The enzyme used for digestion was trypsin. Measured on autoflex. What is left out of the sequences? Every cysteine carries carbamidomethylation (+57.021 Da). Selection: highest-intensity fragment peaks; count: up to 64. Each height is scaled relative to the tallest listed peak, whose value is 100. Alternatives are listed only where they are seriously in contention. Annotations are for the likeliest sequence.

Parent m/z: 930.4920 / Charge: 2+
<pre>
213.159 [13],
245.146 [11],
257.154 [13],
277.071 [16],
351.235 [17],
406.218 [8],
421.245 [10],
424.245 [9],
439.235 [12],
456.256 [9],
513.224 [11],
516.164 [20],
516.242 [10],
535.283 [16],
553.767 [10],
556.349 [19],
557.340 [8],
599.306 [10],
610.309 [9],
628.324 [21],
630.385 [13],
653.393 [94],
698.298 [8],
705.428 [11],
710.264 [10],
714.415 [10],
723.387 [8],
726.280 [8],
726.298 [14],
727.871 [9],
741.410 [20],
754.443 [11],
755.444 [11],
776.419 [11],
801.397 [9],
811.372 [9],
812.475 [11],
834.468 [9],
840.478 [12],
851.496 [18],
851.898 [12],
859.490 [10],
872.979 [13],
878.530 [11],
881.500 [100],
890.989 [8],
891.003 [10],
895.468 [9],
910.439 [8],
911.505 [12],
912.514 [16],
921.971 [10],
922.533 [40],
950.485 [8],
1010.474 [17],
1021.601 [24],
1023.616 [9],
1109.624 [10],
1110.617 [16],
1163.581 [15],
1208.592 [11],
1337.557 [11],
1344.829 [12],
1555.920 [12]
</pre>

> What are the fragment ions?
556.349  y5
653.393  y6
754.443  y7
851.496  y8
922.533  y9
1021.601  y10
1344.829  y13
1555.920  y15
516.164  b4
726.298  b6
553.767  b10^2
834.468  y8-17
628.324  b6-98
741.410  b7-98
840.478  b8-98
911.505  b9-98
456.256  b9-98^2
1109.624  b11-98
727.871  b14-18^2
277.071  a2
698.298  a6
881.500  prec-98^2
921.971  prec-17^2
213.159  internal LV

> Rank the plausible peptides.
1. HS(ph)PNPLLVAPTPPALQK (99%)

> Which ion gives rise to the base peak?
At m/z 881.500 the ion is prec-98^2, which denotes the whole peptide after loss of phosphoric acid.